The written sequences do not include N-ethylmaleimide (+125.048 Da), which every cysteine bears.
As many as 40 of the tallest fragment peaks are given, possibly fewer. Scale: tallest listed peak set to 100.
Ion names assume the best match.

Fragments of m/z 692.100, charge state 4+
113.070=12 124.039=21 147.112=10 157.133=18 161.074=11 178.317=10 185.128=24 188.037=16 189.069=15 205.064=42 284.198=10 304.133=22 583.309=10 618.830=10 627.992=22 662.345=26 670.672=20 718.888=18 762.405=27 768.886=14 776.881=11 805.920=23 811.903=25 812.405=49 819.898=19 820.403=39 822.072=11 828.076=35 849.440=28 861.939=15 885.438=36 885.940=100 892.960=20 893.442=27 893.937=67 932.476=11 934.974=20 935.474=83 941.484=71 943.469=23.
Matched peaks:
y4 583.309
y10++ 618.830
y11++ +S 662.345
y12++ +I 718.888
y13++ +S 762.405
y14++ +S 805.920
y15++ +S 849.440
y16++ +S 892.960
y17++ +P 941.484
y17+++ 627.992
y24+++ 828.076
b2 +AL 185.128
b3 +V 284.198
y17-H2O++ 932.476
a2 157.133
Candidate peptides: {"ALVPSNGSSAPSSSSISPQIVTDHDRR": "90%"}
Modifications: none
Formula: C114H189N37O43
Calculated monoisotopic mass: 2764.3740 Da
Explained intensity: 33%
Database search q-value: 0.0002
Observed mass: 2764.371 Da

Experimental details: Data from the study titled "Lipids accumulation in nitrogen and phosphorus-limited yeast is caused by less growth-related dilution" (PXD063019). Organisms in this study: Yarrowia lipolytica and Rhodotorula toruloides. Experimental condition: strain: IFO0880; material: cells; method: label-free data-dependent acquisition, Orbitrap Fusion Lumos. The protease used was trypsin. Fragmentation type: HCD.